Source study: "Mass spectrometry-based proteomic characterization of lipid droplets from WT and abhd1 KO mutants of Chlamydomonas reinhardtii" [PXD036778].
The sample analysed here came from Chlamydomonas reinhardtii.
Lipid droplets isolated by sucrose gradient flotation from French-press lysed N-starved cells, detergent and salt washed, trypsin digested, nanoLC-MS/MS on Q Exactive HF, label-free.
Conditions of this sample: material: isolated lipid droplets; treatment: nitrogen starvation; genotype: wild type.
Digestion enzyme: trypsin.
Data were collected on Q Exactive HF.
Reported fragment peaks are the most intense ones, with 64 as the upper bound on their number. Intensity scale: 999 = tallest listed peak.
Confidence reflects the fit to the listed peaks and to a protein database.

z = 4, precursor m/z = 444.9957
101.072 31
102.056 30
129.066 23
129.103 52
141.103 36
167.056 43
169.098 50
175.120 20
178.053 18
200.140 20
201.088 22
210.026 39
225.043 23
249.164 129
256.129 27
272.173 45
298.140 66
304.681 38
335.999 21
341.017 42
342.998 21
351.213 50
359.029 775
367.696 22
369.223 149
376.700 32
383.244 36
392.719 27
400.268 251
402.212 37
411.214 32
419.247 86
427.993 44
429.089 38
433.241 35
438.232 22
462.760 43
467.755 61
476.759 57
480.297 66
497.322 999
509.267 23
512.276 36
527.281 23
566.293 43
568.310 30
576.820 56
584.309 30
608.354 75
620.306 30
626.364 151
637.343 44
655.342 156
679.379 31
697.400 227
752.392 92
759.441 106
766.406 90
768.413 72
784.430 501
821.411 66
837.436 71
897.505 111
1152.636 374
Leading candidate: GAPAEAKPSALSAEPPRK - highly likely, 90%
Modified residues: none
Elemental formula: C77H129N23O25
Matched intensity: 58%
Bond coverage: 8 of 17
Protein match: Uncharacterized protein (CHLRE_13g567600v5, A8HRZ4)
Residues: 59-76
Precursor neutral mass: 1775.954 Da
Order taken from the database: G1-A2, P3-K7, P8-A10, P16-K18
Matched peaks:
101.072	a2
102.056	immonium E
129.066	b2
129.103	y1-H2O
141.103	int. AP-CO
169.098	int. AP
200.140	int. AK
201.088	int. AE
249.164	y4^2
256.129	int. PSA
298.140	int. PAE
304.681	y5-H2O^2
351.213	int. PPR
383.244	y3-NH3
392.719	y7^2
400.268	y3
480.297	y4-NH3
497.322	y4
527.281	int. PSALSA
568.310	y11-NH3^2
576.820	y11^2
608.354	y5-H2O
626.364	y5
679.379	y6-H2O
697.400	y6
784.430	y7
897.505	y8
1152.636	y11